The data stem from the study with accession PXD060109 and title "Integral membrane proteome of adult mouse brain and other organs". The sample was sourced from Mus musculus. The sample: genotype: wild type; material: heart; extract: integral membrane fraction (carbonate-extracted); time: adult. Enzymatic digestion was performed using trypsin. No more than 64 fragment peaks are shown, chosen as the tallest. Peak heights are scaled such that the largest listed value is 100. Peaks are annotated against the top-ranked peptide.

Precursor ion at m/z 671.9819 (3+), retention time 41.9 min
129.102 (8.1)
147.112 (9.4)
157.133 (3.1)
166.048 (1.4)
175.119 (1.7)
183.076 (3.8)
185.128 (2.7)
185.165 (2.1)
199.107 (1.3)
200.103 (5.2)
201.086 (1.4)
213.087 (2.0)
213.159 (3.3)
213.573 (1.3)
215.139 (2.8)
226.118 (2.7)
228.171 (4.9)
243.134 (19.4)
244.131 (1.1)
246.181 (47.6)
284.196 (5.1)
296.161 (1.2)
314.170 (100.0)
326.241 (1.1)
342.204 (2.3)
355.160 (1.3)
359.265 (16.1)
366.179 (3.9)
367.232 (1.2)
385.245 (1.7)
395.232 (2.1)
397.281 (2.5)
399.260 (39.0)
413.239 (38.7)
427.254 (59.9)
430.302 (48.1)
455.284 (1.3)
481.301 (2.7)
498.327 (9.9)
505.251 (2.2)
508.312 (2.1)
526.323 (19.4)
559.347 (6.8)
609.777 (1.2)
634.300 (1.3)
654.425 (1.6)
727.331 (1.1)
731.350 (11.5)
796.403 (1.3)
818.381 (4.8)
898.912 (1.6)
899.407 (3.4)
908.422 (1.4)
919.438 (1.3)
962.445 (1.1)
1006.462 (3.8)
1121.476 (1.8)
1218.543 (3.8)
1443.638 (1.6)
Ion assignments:
* 175.119 = y1+
* 505.251 = y4+
* 634.300 = y5+
* 731.350 = y6+
* 366.179 = y6++
* 818.381 = y7+
* 919.438 = y8+
* 1006.462 = y9+
* 1121.476 = y10+
* 1218.543 = y11+
* 609.777 = y11++
* 1443.638 = y13+
* 200.103 = b2+
* 796.403 = b7+
* 898.912 = y16-H2O++
* 899.407 = y16-NH3++
* 183.076 = b2-NH3+
Putative peptide: AQQDKPQPDSTSPEQMAR [fairly confident, 90%]
Mods: none
Elemental formula: C81H132N26O32S
Theoretical neutral mass: 2012.9222 Da
Error: +0.8 ppm
Source protein: PGC-1 and ERR-induced regulator in muscle protein 1 (Perm1, Q149B8)
Protein positions: 227-244
Species: Mus musculus
Stretches of unproven order: A1-Q2, Q3-K5, P6-Q7, Q15-A17